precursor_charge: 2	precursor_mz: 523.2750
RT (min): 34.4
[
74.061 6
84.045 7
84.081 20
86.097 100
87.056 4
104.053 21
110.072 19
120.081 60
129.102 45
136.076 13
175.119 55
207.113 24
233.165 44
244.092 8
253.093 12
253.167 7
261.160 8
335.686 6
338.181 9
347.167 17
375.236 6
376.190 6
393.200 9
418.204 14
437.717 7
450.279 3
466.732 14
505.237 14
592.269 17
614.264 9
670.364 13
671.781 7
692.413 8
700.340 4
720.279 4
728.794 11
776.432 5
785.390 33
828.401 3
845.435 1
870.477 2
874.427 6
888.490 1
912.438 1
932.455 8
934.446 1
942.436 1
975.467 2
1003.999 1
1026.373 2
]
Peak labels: 86.097 Imm-L/I, 110.072 Imm-H, 120.081 Imm-F, 175.119 y1+, 233.165 a2+, 261.160 b2+, 335.686 y6++, 338.181 int(HSL), 375.236 y3+, 376.190 b3+, 393.200 y7++, 466.732 y8++, 670.364 y6+, 785.390 y7+, 932.455 y8+
Sequence: LFDASHSLR (almost certain)
Mods: none
Molecular formula: C46H72N14O14
Precursor error: +0.2 ppm
Precursor neutral mass: 1044.535 Da
Stretches of unproven order: A4-H6, S7-L8

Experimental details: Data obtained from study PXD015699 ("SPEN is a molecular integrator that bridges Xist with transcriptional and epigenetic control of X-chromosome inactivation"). The sample derives from Mus musculus. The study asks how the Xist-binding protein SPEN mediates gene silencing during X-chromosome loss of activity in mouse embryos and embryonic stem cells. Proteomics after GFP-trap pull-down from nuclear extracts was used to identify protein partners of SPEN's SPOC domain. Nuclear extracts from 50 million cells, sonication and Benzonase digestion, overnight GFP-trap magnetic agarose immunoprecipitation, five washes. Recorded for this sample: material: nuclear extract; extract: GFP-trap immunoprecipitate. The sample was digested using trypsin. The mass spectrometer used was Q Exactive HF-X, with HCD as the fragmentation method.